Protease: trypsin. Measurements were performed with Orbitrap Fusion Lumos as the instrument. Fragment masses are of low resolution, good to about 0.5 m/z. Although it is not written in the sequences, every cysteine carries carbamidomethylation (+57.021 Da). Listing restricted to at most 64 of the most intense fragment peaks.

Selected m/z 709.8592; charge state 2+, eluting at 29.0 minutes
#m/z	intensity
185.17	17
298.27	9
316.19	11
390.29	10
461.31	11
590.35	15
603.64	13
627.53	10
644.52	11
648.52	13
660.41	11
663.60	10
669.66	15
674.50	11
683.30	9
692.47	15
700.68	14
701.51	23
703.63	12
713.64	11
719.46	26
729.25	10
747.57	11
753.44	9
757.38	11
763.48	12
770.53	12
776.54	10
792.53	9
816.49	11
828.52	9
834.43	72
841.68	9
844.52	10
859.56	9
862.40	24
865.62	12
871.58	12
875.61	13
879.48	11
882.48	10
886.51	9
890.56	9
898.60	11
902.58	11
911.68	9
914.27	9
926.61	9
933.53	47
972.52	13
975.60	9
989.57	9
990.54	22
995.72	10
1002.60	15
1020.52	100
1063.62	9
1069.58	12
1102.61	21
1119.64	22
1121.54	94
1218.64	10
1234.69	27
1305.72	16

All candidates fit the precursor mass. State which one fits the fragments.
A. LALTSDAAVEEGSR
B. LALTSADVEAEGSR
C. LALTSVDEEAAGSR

C (LALTSVDEEAAGSR).

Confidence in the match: 99%
Fragment ions: 390.29 [y4]; 461.31 [y5]; 590.35 [y6]; 719.46 [y7]; 834.43 [y8]; 933.53 [y9]; 1020.52 [y10]; 1121.54 [y11]; 1234.69 [y12]; 1305.72 [y13]; 185.17 [b2]; 298.27 [b3]